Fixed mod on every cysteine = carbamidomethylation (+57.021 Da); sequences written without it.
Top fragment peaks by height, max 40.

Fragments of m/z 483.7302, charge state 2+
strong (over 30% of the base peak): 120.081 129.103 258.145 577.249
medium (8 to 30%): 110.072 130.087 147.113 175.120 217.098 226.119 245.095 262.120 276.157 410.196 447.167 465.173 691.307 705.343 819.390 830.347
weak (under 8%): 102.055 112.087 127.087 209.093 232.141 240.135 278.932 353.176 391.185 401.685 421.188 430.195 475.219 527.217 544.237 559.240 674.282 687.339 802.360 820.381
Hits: {"FNKGEDEK": 0.99}
Elemental formula: C41H63N11O16 | Intensity explained: 75% | Backbone bonds with an ion: 6 of 7 | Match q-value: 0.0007 | Protein: ATP synthase subunit alpha (692926, Q2F5T3) | Residues: 230-237 | Species: Bombyx mori | Observed mass: 965.446 Da
Assigned peaks: 102.055 [imm(E)] | 120.081 [imm(F)] | 129.103 [y1-H2O] | 130.087 [y1-NH3] | 147.113 [y1] | 245.095 [b2-NH3] | 258.145 [y2-H2O] | 262.120 [b2] | 276.157 [y2] | 353.176 [y6^2+] | 391.185 [y3] | 401.685 [y7-NH3^2+] | 410.196 [y7^2+] | 430.195 [int. KGED] | 475.219 [p-NH3^2+] | 559.240 [y5-H2O] | 577.249 [y5] | 674.282 [b6-NH3] | 687.339 [y6-H2O] | 691.307 [b6] | 705.343 [y6] | 802.360 [y7-NH3] | 819.390 [y7]

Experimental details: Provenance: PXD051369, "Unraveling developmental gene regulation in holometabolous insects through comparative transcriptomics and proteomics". The specimen is from Bombyx mori. Conditions of this sample: material: whole animal; time: pupa, day 3 post-pupation; stage: pupa. The proteins were cleaved with trypsin. Instrument: Orbitrap Exploris 480; fragmentation: HCD.